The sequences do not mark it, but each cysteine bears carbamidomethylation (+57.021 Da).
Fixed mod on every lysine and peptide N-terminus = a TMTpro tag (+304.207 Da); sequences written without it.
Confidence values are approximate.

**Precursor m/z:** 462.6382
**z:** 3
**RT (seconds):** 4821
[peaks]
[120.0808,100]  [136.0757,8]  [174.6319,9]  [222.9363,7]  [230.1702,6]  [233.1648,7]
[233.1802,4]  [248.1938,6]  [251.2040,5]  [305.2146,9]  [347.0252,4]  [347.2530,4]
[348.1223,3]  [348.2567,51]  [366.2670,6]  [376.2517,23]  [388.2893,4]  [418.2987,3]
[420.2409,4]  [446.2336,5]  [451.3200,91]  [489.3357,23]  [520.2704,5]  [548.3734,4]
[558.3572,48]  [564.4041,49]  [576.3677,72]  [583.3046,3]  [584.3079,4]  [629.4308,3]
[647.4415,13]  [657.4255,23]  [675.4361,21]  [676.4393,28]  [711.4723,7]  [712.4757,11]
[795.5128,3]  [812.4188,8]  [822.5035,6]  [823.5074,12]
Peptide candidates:
1. AISVFIK | 0.45
2. AISVFLK | 0.45
3. ALSVFIK | 0.10
These differ only by I and L, which have the same mass.
Observed mass: 1384.893 Da
Ions assigned (first sequence):
120.0808	imm F
305.2146	tag ion
348.2567	a1
376.2517	b1
451.3200	y1
489.3357	b2
548.3734	a3
558.3572	b3-H2O
564.4041	y2
576.3677	b3
647.4415	a4
657.4255	b4-H2O
675.4361	b4
711.4723	y3
822.5035	b5

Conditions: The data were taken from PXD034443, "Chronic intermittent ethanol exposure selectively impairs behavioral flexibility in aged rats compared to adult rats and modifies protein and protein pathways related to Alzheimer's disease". In terms of species, the sample is from Rattus norvegicus. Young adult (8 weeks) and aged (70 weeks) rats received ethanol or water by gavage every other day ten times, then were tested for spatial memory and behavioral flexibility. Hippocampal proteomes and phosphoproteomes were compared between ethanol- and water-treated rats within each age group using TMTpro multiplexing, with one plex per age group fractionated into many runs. Experimental condition: material: hippocampus; time: aged (70 weeks old at start); tmt mix: ethanol gavage and water gavage rats; fraction: 1. Proteolytic enzyme: trypsin. Data were collected on Q Exactive HF.